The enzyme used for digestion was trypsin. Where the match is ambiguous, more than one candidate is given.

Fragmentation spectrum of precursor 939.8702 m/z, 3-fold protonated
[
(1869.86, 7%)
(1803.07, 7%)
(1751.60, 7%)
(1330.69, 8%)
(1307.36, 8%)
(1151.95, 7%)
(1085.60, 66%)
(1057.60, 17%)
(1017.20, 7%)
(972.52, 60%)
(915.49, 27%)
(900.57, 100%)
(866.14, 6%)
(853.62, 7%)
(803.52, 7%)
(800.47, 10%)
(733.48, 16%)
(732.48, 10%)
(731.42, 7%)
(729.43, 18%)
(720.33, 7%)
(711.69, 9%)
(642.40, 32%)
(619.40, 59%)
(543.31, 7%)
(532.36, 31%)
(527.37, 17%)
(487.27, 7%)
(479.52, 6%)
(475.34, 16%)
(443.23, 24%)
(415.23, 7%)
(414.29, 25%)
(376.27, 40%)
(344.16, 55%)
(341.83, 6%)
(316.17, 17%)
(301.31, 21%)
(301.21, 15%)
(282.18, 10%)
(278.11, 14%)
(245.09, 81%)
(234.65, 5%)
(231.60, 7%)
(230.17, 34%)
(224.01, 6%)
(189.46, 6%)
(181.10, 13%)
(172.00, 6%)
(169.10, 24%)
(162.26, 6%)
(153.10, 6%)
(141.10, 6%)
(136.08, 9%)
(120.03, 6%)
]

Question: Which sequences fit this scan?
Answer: (tmt)-AIIDSADGLPM(ox)VVYNIPALSGVK(tmt)
Confidence: 99%
Close rivals: none close

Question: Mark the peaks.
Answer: y7 = 900.57; PM(ox) internal = 245.09; b9 = 1085.60; b8 = 972.52; y4 = 619.40; PM(ox)V internal = 344.16; y1 = 376.27; whole tag = 230.17; b4 = 642.40; y3 = 532.36; b7 = 915.49; b2 = 414.29; PA internal = 169.10; PM(ox)VV internal = 443.23; b5 = 729.43; a9 = 1057.60; b3 = 527.37; y2 = 475.34; b1 = 301.21; YN internal = 278.11; IPA internal = 282.18; b6 = 800.47; y5 = 732.48; imm. Y = 136.08; PM(ox)VVYN internal = 720.33; y6 = 803.52; PA-CO internal = 141.10

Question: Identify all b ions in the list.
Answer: b1, b2, b3, b4, b5, b6, b7, b8 and b9.

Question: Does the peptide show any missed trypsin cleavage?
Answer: None present.

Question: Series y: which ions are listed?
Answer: y1, y2, y3, y4, y5, y6 and y7.

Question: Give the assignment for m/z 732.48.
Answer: The ion y5 accounts for m/z 732.48: the last 5 residues (LSGVK), charge 1+.